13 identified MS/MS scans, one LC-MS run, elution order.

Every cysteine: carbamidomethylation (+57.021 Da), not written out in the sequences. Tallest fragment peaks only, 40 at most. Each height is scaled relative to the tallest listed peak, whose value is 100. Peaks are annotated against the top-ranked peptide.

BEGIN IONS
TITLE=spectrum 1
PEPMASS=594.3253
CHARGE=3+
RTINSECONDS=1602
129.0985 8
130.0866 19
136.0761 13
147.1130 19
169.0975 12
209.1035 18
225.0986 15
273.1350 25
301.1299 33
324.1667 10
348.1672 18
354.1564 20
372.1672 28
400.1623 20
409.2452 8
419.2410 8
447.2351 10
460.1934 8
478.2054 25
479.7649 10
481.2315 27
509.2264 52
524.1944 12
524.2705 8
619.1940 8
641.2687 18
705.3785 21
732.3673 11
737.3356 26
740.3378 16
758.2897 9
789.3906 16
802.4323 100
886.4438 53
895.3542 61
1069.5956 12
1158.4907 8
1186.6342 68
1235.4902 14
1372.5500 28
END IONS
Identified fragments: 802.43 y(8)+ | 705.38 y(7)+ | 147.11 y(1)+ | 130.09 y(1)-NH3+ | 225.10 b(2)+ | 136.08 imm Y | 1069.60 y(11)+ | 324.17 b(3)+
First choice: HSVPYKPAVPPSSTVSK
Match probability: 0.90
Mods: none
Chemical formula: C81H129N21O24
Source protein: OmpA family protein (FUT82_08765, A0A0B7GWQ9)
Probable second peptide in the scan: HYAHIDCPGHADYVK (3+, m/z 594.94): 301.13 b(2)+ | 372.17 b(3)+ | 409.25 y(3)+ | 509.23 b(4)+ | 524.27 y(4)+ | 732.37 y(6)+ | 737.34 b(6)+ | 789.39 y(7)+ | 886.44 y(8)+

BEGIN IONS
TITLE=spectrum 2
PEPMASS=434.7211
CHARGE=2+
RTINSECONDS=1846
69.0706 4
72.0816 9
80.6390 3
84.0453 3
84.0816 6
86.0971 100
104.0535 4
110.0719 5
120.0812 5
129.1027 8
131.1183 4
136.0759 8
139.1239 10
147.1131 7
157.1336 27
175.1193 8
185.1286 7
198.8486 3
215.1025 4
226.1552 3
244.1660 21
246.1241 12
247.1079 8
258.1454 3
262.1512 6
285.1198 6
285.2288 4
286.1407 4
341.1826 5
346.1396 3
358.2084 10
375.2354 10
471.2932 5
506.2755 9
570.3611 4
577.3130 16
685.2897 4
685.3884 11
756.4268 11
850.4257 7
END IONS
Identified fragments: 86.10 imm L/I | 577.31 y(5)+ | 358.21 y(3)-NH3+ | 375.24 y(3)+ | 506.28 y(4)+ | 136.08 imm Y | 175.12 y(1)+ | 262.15 y(2)+ | 104.05 imm M | 346.14 b(3)-NH3+ | 84.05 imm Q-NH3
First choice: QYAMISR
Match probability: 0.99
Mods: none
Chemical formula: C37H61N11O11S
Probable second peptide in the scan: IADVINPK (2+, m/z 435.26): 147.11 y(1)+ | 185.13 b(2)+ | 244.17 y(2)+ | 471.29 y(4)+ | 570.36 y(5)+ | 685.39 y(6)+ | 756.43 y(7)+

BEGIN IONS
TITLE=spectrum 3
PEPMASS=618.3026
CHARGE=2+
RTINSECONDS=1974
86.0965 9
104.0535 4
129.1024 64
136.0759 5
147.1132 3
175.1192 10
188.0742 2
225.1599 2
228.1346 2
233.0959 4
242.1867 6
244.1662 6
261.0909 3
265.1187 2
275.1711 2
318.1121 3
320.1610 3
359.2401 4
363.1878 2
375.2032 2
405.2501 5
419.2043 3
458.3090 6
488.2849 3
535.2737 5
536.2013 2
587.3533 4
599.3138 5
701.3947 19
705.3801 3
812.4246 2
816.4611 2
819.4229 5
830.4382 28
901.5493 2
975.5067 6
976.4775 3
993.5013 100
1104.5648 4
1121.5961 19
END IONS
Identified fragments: 129.10 y(1)-H2O+ | 86.10 imm L/I | 975.51 y(10)+ | 819.42 y(8)+ | 535.27 y(5)+ | 104.05 imm M | 233.10 a(2)+ | 1104.56 y(11)+ | 261.09 b(2)+ | 318.11 b(3)+ | 147.11 y(1)+ | 705.38 y(7)+ | 363.19 y(3)+
First choice: MEGVNGITASEK
Match probability: 0.90
Mods: none
Chemical formula: C50H86N14O20S
Source protein: Response regulator receiver domain protein (FUT82_15290, A0A0B7GZ95)

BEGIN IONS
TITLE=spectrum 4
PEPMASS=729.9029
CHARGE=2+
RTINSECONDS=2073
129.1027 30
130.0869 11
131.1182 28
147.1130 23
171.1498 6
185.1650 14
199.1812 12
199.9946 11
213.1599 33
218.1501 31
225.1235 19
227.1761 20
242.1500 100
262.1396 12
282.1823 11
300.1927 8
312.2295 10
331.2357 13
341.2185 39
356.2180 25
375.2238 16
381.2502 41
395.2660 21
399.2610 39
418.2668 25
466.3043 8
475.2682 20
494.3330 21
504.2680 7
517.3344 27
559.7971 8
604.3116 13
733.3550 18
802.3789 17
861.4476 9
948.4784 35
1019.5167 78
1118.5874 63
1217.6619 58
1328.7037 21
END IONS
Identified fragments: 242.15 b(2)+ | 1019.52 y(9)+ | 1118.59 y(10)+ | 1217.66 y(11)+ | 341.22 b(3)+ | 948.48 y(8)+ | 218.15 y(2)+ | 129.10 y(1)-H2O+ | 147.11 y(1)+ | 475.27 y(4)+ | 225.12 b(2)-NH3+ | 733.36 y(6)+ | 604.31 y(5)+ | 130.09 y(1)-NH3+ | 861.45 y(7)+ | 559.80 y(10)++
First choice: IQVVASKEEWAAK
Match probability: 0.99
Mods: none
Chemical formula: C66H107N17O20
Source protein: Leucine--tRNA ligase (leuS, A0AAE6M7K1)

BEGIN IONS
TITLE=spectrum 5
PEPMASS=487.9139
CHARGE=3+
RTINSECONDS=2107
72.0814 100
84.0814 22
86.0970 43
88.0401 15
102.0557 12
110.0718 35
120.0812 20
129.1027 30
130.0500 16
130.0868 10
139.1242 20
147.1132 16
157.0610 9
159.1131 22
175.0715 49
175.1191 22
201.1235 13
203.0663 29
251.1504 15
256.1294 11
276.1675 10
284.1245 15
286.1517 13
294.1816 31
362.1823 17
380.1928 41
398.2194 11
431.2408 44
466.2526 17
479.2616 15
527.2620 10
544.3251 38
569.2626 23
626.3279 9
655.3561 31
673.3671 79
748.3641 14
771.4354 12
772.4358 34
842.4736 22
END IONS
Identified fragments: 72.08 imm V | 110.07 imm H | 175.12 y(1)+ | 120.08 imm F | 466.25 y(4)+ | 748.36 b(6)+ | 102.06 imm E
First choice: RVEFSEFTPHGR
Match probability: 0.90
Mods: none
Chemical formula: C65H96N20O19
Source protein: DNA gyrase subunit A (gyrA, A0A0B7GWI4)
Probable second peptide in the scan: DSVELHFK (2+, m/z 487.75): 147.11 y(1)+ | 203.07 b(2)+ | 294.18 y(2)+ | 431.24 y(3)+ | 544.33 y(4)+ | 673.37 y(5)+ | 772.44 y(6)+

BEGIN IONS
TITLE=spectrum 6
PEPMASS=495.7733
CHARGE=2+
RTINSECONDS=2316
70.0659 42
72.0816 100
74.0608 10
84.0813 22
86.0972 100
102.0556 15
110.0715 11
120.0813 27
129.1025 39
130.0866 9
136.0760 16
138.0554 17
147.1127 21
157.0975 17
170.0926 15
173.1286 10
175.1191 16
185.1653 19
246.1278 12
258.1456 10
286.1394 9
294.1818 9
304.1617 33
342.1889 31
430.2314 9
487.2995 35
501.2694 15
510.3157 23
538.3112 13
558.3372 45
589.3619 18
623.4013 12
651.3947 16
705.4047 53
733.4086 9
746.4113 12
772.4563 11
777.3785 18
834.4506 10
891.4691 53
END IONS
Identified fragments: 86.10 imm L/I | 72.08 imm V | 705.40 y(6)+ | 891.47 y(8)+ | 558.34 y(5)+ | 129.10 a(2)+ | 487.30 y(4)+ | 120.08 imm F | 157.10 b(2)+ | 175.12 y(1)+ | 102.06 imm E | 834.45 y(7)+ | 258.15 a(3)+ | 286.14 b(3)+
First choice: VGEFAAQIR
Match probability: 0.99
Mods: none
Chemical formula: C44H71N13O13

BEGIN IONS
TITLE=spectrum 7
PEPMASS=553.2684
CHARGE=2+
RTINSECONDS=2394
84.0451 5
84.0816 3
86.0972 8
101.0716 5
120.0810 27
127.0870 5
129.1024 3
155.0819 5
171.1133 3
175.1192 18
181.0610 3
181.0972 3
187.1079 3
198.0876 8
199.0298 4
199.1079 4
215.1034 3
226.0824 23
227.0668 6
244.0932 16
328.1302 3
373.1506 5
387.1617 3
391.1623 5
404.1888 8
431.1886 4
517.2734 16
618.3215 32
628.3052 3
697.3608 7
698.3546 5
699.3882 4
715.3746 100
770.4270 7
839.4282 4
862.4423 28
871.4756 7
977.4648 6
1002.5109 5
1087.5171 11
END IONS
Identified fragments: 715.37 y(6)+ | 618.32 y(5)+ | 862.44 y(7)+ | 120.08 imm F | 226.08 b(2)-H2O+ | 175.12 y(1)+ | 517.27 y(4)+ | 244.09 b(2)+ | 86.10 imm L/I | 404.19 y(3)+ | 697.36 y(6)-H2O+ | 977.46 y(8)+ | 227.07 b(2)-NH3+ | 101.07 a(1)+ | 84.05 imm Q-NH3 | 391.16 b(3)+ | 373.15 b(3)-H2O+ | 698.35 y(6)-NH3+ | 199.11 internal-PT | 171.11 internal-PT-CO | 181.10 internal-PT-H2O | 387.16 y(3)-NH3+
First choice: QDFPTINDR
Match probability: 0.99
Mods: none
Chemical formula: C47H72N14O17
Source protein: Chemotaxis protein CheY (cheY, A0A0B7GSC5)
Probable second peptide in the scan: GPSVVDVMTAGGQGKPR (3+, m/z 552.62): 155.08 b(2)+ | 699.39 y(7)+ | 770.43 y(8)+ | 871.48 y(9)+ | 1002.51 y(10)+

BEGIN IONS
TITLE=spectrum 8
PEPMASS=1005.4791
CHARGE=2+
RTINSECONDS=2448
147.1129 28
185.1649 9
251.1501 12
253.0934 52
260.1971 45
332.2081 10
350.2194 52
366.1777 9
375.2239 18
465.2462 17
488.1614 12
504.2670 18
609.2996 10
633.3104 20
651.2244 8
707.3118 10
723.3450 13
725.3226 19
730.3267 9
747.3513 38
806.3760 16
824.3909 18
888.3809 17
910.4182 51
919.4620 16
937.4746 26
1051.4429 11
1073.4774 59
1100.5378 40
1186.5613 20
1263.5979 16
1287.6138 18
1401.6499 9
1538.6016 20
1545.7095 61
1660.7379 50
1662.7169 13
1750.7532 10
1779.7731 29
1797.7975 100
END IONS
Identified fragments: 1797.80 y(15)+ | 1545.71 y(13)+ | 1073.48 y(8)+ | 350.22 b(3)+ | 253.09 internal-HD | 910.42 y(7)+ | 1660.74 y(14)+ | 260.20 y(2)+ | 1100.54 b(10)+ | 747.35 y(6)+ | 1779.77 y(15)-H2O+ | 147.11 y(1)+ | 937.47 b(9)+ | 1186.56 y(9)+ | 633.31 y(5)+ | 375.22 y(3)+ | 504.27 y(4)+ | 824.39 b(8)+ | 1287.61 y(10)+ | 465.25 b(4)+ | 919.46 b(9)-H2O+ | 1263.60 b(11)+ | 806.38 b(8)-H2O+ | 723.35 b(7)+ | 488.16 internal-NEED | 251.15 internal-LH | 609.30 b(6)+ | 332.21 b(3)-H2O+ | 1750.75 b(15)+ | 730.33 y(6)-NH3+ | 185.16 a(2)+ | 366.18 internal-LHD | 1401.65 y(11)+
First choice: VLHDGSNTLYYNEEDLK
Match probability: 0.99
Mods: none
Chemical formula: C88H132N22O32
Source protein: Mannonate dehydratase (uxuA, A0A0B7H3E3)

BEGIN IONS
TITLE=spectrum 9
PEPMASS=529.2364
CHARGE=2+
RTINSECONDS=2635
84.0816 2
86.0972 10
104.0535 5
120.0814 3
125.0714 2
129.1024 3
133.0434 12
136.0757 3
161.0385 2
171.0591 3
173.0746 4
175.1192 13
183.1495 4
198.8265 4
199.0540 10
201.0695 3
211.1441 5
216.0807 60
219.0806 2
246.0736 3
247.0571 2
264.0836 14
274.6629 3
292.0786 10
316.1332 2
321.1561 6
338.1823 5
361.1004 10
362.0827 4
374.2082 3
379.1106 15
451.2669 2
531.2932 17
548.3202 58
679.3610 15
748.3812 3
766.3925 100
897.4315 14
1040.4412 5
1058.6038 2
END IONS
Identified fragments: 766.39 y(6)+ | 548.32 y(4)+ | 531.29 y(4)-NH3+ | 379.11 b(3)+ | 679.36 y(5)+ | 897.43 y(7)+ | 264.08 a(2)+ | 175.12 y(1)+ | 133.04 a(1)+ | 86.10 imm L/I | 292.08 b(2)+ | 361.10 b(3)-H2O+ | 321.16 y(2)-NH3+ | 211.14 internal-PL | 338.18 y(2)+ | 104.05 imm M | 183.15 internal-PL-CO | 274.66 y(4)++ | 201.07 internal-MS-H2O | 748.38 y(6)-H2O+ | 136.08 imm Y | 374.21 internal-PLY | 451.27 y(3)+ | 219.08 internal-MS | 316.13 internal-SMP
First choice: CMSMPLYR
Match probability: 0.99
Mods: only the fixed ones
Chemical formula: C44H72N12O12S3
Source protein: Arginine deiminase (arcA, A0AAE6IX00)

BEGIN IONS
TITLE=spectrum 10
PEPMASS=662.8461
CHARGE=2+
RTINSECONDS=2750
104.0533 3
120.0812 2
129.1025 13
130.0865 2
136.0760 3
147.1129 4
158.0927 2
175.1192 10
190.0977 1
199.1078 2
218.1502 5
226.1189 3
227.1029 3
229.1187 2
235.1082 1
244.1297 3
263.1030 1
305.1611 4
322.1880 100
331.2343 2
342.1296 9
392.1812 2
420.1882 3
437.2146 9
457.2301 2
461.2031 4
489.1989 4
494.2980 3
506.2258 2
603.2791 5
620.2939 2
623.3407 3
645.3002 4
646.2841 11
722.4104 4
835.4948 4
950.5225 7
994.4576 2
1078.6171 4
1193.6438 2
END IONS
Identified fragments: 129.10 y(1)-H2O+ | 950.52 y(8)+ | 218.15 y(2)+ | 603.28 b(5)+ | 722.41 y(6)+ | 835.49 y(7)+ | 1078.62 y(9)+ | 147.11 y(1)+ | 623.34 y(5)+ | 494.30 y(4)+ | 104.05 imm M | 136.08 imm Y | 331.23 y(3)+ | 130.09 y(1)-NH3+ | 457.23 internal-DLVE | 1193.64 y(10)+ | 392.18 internal-VEY | 994.46 b(8)+
First choice: MDKDLVEYIAK
Match probability: 0.99
Mods: none
Chemical formula: C59H97N13O19S
Source protein: RNA-binding protein KhpA (khpA, A0A0B7GW64)

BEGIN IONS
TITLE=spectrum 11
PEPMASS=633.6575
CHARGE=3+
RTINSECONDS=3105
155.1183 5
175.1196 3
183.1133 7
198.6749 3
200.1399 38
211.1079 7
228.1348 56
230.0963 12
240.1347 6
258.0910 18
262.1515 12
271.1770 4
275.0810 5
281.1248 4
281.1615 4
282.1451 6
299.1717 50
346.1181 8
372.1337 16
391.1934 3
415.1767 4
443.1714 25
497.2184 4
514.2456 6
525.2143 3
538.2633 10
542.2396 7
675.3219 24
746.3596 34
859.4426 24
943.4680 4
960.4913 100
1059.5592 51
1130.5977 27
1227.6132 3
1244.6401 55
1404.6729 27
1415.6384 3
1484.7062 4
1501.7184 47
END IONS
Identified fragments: 960.49 y(8)+ | 228.13 b(2)+ | 1244.64 y(11)+ | 1059.56 y(9)+ | 299.17 b(3)+ | 1501.72 y(13)+ | 200.14 a(2)+ | 746.36 y(6)+ | 1130.60 y(10)+ | 1404.67 y(12)+ | 443.17 internal-PCNA | 859.44 y(7)+ | 675.32 y(5)+ | 258.09 internal-PC | 372.13 internal-PCN | 230.10 internal-PC-CO | 262.15 y(2)+ | 538.26 y(4)+ | 346.12 internal-CNA | 211.11 b(2)-NH3+ | 542.24 internal-PCNAV | 282.15 b(3)-NH3+ | 275.08 internal-CN | 1484.71 y(13)-NH3+ | 271.18 a(3)+ | 281.16 b(3)-H2O+ | 943.47 y(8)-NH3+ | 1227.61 y(11)-NH3+ | 391.19 y(3)+ | 175.12 y(1)+
First choice: NLAVPCNAVTLAHFESR
Match probability: 0.99
Mods: only the fixed ones
Chemical formula: C82H131N25O25S
Source protein: Large ribosomal subunit protein bL9 (rplI, A0A0B7GV99)

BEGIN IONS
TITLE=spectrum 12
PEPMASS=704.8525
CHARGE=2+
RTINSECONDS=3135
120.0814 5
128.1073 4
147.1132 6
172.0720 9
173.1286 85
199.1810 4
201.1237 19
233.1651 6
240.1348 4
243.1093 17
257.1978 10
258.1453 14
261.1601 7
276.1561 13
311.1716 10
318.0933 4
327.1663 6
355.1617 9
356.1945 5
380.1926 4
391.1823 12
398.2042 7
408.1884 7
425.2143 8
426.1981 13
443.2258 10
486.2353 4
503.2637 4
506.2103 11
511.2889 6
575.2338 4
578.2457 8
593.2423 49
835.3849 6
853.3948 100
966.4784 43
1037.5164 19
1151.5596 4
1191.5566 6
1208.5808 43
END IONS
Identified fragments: 853.39 y(7)+ | 173.13 a(2)+ | 593.24 y(5)+ | 966.48 y(8)+ | 1208.58 y(11)+ | 201.12 b(2)+ | 1037.52 y(9)+ | 243.11 internal-GNA | 258.15 b(3)+ | 276.16 y(2)+ | 426.20 b(5)-NH3+ | 391.18 y(3)+ | 506.21 y(4)+ | 443.23 b(5)+ | 355.16 b(4)-NH3+ | 172.07 internal-GN | 425.21 b(5)-H2O+ | 261.16 internal-IF | 233.17 internal-IF-CO | 835.38 y(7)-H2O+ | 1191.56 y(11)-NH3+ | 147.11 y(1)+ | 356.19 internal-IGNA | 120.08 imm F | 575.23 y(5)-H2O+ | 240.13 b(3)-H2O+ | 1151.56 y(10)+ | 318.09 internal-SDD
First choice: SIGNAIFLSDDEK
Match probability: 0.99
Mods: none
Chemical formula: C61H97N15O23
Source protein: Tryptophan--tRNA ligase (trpS, A0A0B7GX31)

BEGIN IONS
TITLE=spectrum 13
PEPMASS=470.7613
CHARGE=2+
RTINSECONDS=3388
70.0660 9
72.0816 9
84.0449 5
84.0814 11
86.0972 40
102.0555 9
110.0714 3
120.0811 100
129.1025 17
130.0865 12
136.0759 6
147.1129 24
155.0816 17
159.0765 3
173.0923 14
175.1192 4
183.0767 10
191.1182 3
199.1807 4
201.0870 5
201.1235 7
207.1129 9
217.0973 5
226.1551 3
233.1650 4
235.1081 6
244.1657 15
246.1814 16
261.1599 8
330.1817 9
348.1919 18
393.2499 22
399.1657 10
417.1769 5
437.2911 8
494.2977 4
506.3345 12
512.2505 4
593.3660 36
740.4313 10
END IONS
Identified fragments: 120.08 imm F | 86.10 imm L/I | 593.37 y(5)+ | 147.11 y(1)+ | 393.25 y(3)+ | 348.19 internal-FSL | 129.10 y(1)-H2O+ | 246.18 y(2)+ | 173.09 a(2)+ | 130.09 y(1)-NH3+ | 506.33 y(4)+ | 84.08 imm K-NH3 | 740.43 y(6)+ | 183.08 b(2)-H2O+ | 207.11 internal-FS-CO | 330.18 internal-FSL-H2O | 102.06 a(1)+ | 72.08 imm V | 261.16 internal-LF | 201.12 internal-SL | 235.11 internal-FS | 84.04 imm E-H2O | 217.10 internal-FS-H2O | 417.18 b(4)-H2O+ | 201.09 b(2)+ | 233.17 internal-LF-CO
First choice: EAFSLFVK
Match probability: 0.99
Mods: none
Chemical formula: C46H69N9O12
Source protein: Putative YigZ family protein (TPHV1_50114, A0A0B7GW02)

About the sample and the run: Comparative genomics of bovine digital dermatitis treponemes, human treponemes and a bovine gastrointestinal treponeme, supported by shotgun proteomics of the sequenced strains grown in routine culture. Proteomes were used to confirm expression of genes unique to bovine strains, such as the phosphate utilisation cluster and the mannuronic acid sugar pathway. Experimental condition: organism: Treponema phagedenis; material: cell pellet. Proteins were digested with trypsin. For these measurements the instrument was Q Exactive.